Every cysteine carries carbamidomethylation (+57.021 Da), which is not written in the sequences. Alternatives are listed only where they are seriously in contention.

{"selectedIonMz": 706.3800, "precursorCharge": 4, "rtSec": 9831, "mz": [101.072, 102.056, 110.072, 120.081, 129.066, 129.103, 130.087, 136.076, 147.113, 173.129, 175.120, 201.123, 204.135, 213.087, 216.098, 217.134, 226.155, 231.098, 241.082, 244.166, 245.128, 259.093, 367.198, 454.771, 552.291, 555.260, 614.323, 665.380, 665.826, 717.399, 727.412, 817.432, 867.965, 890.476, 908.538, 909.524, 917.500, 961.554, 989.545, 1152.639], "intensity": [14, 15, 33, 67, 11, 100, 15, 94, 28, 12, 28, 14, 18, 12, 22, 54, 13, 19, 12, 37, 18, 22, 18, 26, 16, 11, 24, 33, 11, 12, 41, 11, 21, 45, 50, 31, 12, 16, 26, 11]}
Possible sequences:
1. NTRLEIYVVTAEGLRPVKEVGMYGK | very likely
Modifications: none; Elemental formula: C126H208N34O37S; Monoisotopic mass: 2821.5160 Da; Mass error: -8.9 ppm; Share of listed intensity explained: 48%; Backbone bonds with an ion: 11 of 24; Organism: Homo sapiens
Fragment ions:
ion	m/z
Imm-E	102.056
y_1-H2O	129.103
y_1-NH3	130.087
Imm-Y	136.076
y_1	147.113
y_2	204.135
b_2	216.098
y_3	367.198
y_5	555.260
b_5	614.323
y_13(2+)	717.399
b_6	727.412
y_16(2+)	867.965
b_7	890.476
y_17(2+)	917.500
a_8	961.554
b_8	989.545

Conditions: organism=Homo sapiens. Sample details: material: peripheral blood mononuclear cells; treatment: untreated control; extract: cytoplasmic proteins; method: LC-MS/MS, Q Exactive. Protease for the digest: trypsin. The spectra were recorded with HCD fragmentation.